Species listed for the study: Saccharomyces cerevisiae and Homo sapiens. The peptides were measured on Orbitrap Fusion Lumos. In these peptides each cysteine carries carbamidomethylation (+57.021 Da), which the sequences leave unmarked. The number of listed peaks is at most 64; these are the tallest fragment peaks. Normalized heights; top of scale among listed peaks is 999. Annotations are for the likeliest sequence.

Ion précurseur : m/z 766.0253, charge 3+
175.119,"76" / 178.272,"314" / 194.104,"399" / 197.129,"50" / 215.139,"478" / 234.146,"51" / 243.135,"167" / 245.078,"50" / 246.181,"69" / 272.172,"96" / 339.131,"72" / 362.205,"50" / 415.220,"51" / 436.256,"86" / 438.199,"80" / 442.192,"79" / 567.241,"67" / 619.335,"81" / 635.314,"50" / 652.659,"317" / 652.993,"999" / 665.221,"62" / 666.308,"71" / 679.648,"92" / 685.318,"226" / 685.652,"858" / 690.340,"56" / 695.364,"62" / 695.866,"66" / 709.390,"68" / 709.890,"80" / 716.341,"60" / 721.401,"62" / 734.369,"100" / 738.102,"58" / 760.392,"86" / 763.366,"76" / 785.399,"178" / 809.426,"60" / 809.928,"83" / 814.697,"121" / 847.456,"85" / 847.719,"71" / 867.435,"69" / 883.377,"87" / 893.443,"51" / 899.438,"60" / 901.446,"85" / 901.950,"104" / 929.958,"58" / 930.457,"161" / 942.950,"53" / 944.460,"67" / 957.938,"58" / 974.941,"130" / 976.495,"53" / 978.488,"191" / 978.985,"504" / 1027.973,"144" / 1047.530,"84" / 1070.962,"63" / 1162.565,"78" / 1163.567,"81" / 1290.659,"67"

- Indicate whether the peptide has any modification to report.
  Yes, this peptide has phosphorylation on S5.

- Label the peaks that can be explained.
  215.139 a_2
234.146 y_2
243.135 b_2
362.205 y_4
415.220 y_8-H2O²⁺
619.335 y_6
665.221 internal PGS(+79.97)DVE
685.318 y_19³⁺
695.364 y_13²⁺
695.866 y_13²⁺ M+1
734.369 y_7
809.426 y_15²⁺
809.928 y_15²⁺ M+1
847.456 y_8
901.446 y_17-H3PO4²⁺
901.950 y_17-H3PO4²⁺ M+1
929.958 y_18-H3PO4²⁺
976.495 y_9
978.488 y_19-H3PO4²⁺
1047.530 y_10
1162.565 y_11
1163.567 y_11 M+1
1290.659 y_12

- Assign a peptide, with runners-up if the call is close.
  LEPGS(+79.97)DVEVKDAELDKEGASK [99%]